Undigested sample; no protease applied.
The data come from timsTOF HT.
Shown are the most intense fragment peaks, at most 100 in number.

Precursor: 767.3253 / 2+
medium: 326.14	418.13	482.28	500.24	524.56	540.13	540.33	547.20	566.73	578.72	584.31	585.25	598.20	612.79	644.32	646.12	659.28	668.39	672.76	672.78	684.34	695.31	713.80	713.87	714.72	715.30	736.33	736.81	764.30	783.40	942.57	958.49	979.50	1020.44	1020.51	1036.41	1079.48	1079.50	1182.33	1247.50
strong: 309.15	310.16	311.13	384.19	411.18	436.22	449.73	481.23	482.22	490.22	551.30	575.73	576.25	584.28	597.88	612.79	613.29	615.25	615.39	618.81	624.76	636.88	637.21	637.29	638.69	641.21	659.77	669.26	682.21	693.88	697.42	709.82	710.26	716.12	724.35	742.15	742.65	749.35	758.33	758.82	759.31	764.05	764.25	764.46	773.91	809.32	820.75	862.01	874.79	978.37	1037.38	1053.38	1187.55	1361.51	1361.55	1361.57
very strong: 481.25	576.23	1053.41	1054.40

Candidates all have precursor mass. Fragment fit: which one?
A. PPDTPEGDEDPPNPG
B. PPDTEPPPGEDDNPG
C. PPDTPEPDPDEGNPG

Option A. Matching b and y ions: 8 for A, 4 for B and 4 for C.

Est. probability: 99%
Ion assignments:
ion	m/z
y4	384.19
b4	411.18
y5	481.25
b5-H2O	490.22
b6	637.29
precursor-H2O++	758.33
precursor-NH3++	758.82
b8	809.32
b10	1053.41
b12	1247.50
b13	1361.55